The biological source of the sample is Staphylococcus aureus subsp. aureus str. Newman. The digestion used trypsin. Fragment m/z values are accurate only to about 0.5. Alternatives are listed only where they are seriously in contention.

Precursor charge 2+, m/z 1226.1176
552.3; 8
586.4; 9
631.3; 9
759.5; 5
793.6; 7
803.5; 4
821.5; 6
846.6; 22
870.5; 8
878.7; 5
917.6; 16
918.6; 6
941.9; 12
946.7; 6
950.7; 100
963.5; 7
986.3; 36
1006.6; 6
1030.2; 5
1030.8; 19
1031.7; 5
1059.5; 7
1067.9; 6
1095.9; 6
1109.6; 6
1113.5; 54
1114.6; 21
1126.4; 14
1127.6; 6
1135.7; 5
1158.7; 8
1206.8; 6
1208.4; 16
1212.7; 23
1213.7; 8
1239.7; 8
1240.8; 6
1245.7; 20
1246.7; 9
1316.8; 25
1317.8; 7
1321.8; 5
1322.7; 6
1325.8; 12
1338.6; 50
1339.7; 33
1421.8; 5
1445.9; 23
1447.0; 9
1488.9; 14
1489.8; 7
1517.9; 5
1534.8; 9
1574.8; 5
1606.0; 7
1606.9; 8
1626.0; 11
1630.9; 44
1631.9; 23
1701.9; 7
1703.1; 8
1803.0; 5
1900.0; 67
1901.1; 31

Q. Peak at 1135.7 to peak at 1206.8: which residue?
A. With a residue mass of 71.0, alanine (A) matches the gap of 71.1.

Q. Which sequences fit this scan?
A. LGFYAPTAGQEASQLASQYALEK[+8.0142]
Chance of being right: 0.99

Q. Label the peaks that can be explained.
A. y6 (759.5), y7 (846.6), y8 (917.6), y9 (1030.8), y10 (1158.7), y11 (1245.7), y12 (1316.8), y13 (1445.9), y15 (1630.9), y16 (1701.9), y18 (1900.0), y18^2+ (950.7), y19^2+ (986.3), y20^2+ (1067.9), b5 (552.3), b8 (821.5), b9 (878.7), b10 (1006.6), b11 (1135.7), b12 (1206.8), b14 (1421.8), b15 (1534.8), b16 (1606.0), b8-H2O (803.5), b15-NH3 (1517.9), a8 (793.6), y5 or b6-H2O (631.3), y8 isotope (918.6), y9 isotope (1031.7), y11 isotope (1246.7), y12 isotope (1317.8), y13 isotope (1447.0), b16 isotope (1606.9), y15 isotope (1631.9), y16 isotope (1703.1), y18 isotope (1901.1)

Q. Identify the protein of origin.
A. Pyruvate dehydrogenase E1 component subunit alpha (pdhA, P60089), residues 74 to 96.

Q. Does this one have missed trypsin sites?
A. None present.

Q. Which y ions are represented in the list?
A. y6, y7, y8, y9, y10, y11, y12, y13, y15, y16, y18, y19 and y20.

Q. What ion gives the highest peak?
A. Ion y18^2+ is the peak at m/z 950.7: the last 18 residues (PTAGQEASQLASQYALEK), charge 2+.